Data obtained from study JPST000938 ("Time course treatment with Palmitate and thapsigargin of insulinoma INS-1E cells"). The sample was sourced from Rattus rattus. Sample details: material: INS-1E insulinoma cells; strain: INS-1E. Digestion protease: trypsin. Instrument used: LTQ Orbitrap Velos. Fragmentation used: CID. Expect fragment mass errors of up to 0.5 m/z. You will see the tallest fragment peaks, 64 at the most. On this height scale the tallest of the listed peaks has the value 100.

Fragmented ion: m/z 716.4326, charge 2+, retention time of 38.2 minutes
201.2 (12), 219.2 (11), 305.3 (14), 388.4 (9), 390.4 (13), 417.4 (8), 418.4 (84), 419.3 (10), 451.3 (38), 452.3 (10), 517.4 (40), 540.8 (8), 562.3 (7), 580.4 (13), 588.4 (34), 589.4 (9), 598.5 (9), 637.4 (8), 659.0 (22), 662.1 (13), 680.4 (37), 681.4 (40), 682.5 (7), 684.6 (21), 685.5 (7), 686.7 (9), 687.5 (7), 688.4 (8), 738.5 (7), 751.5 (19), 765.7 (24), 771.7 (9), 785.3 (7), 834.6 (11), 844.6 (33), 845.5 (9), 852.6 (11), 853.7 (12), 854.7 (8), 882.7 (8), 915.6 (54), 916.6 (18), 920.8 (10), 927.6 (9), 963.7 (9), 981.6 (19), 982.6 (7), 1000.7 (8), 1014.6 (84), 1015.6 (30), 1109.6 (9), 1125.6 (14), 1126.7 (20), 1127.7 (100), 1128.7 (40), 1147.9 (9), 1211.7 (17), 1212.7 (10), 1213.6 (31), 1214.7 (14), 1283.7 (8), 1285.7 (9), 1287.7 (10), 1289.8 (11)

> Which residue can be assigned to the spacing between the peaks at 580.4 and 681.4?
The distance between the peaks is 101.0, which fits the residue mass of threonine (T), 101.0.

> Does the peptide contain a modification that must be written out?
Yes, the following: an iTRAQ 8-plex tag on the N-terminus and an iTRAQ 8-plex tag on K7.

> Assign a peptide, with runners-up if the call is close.
[+304.2054]-IVAYTEK[+304.2054] - 99%

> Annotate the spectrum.
a1 = 390.4, b1 = 418.4, b1 iso1 = 419.3, y1 = 451.3, y1 iso1 = 452.3, b2 = 517.4, y2-H2O = 562.3, y2 = 580.4, b3 = 588.4, b3 iso1 = 589.4, y3 = 681.4, y3 iso1 = 682.5, b4 = 751.5, b5-H2O = 834.6, y4 = 844.6, y4 iso1 = 845.5, b5 = 852.6, y5 = 915.6, y5 iso1 = 916.6, b6 = 981.6, b6 iso1 = 982.6, y6 = 1014.6, y6 iso1 = 1015.6

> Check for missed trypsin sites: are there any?
No missed cleavages.

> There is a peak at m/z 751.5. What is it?
The ion observed at m/z 751.5 is b4. It represents the first 4 residues (IVAY), charge 1+.